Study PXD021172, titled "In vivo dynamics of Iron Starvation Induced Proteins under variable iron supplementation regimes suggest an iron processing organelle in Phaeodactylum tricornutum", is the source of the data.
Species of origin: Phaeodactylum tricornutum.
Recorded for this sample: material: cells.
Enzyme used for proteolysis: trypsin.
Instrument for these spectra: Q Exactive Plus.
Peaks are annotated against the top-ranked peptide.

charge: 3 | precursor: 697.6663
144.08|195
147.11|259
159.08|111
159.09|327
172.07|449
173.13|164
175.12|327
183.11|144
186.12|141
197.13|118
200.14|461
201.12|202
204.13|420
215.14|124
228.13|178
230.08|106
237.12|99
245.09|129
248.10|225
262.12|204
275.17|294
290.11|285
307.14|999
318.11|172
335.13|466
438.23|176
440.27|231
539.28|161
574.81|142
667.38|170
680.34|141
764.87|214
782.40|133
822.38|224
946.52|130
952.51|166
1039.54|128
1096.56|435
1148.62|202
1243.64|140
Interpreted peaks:
144.08,a1
147.11,y1
172.07,b1
186.12,y2-H2O
204.13,y2
230.08,internal DGG
262.12,internal NF
275.17,y3
307.14,a2
318.11,b2-NH3
335.13,b2
438.23,y4
539.28,y5
667.38,y6
764.87,y16^2+
782.40,y7
822.38,y17^2+
952.51,y9
1039.54,y10
1096.56,y11
1243.64,y12
Rank 1: (cam)-NYIDGGGNFGSGLDKTYAGK
Reliability: 90%
Mods: carbamidomethylation on the N-terminus
Elemental formula: C91H135N25O32
Calculated monoisotopic mass: 2089.9705 Da
Error: +3.1 ppm
Matched intensity: 60%
Protein match: Transketolase (PTTT1_LOCUS46362, A0A8J9SVE5)
Protein positions: 404-423
Organism: Phaeodactylum tricornutum
Observed mass: 2089.977 Da
Order not fixed by the main ion series: G5-N8, G12-L13